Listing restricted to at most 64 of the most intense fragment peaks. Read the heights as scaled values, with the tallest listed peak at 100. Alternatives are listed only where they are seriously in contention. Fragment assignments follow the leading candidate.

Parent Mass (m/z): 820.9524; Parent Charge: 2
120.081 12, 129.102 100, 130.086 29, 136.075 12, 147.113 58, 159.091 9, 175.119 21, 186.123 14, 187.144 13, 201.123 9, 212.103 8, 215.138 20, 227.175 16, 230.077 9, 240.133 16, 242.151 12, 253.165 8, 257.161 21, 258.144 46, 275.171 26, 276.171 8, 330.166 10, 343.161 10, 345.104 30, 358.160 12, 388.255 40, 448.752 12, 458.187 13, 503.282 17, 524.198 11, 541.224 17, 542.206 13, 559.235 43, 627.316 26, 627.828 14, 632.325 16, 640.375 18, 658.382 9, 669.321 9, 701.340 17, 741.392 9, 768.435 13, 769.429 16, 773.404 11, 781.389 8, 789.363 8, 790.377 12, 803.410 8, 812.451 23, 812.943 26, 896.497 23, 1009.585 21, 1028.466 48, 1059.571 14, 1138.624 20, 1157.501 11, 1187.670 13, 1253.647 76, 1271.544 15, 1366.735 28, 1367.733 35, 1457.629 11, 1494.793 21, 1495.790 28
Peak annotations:
147.113  y1
275.171  y2
388.255  y3
503.282  y4
632.325  y5
640.375  b5
768.435  b6
896.497  b7
448.752  b7++
1009.585  b8
1138.624  b9
1253.647  b10
1366.735  b11
1494.793  b12
129.102  y1-H2O
130.086  y1-NH3
257.161  y2-H2O
258.144  y2-NH3
253.165  b2-NH3
242.151  int(LQ)
358.160  int(IED)
1367.733  b11 M+1
1495.790  b12 M+1
Potential peptides: {"IRELQQQIEDLQK": "99%"}
Chemical formula: C70H121N21O24
Calculated mass: 1639.8893 Da
Precursor error: +0.6 ppm
Cleavages seen: 8 of 12
Precursor neutral mass: 1639.890 Da
Order not fixed by the main ion series: I1-Q5

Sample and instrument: The study's record names Homo sapiens and Mus musculus. The digestion used trypsin. Source instrument: Q Exactive.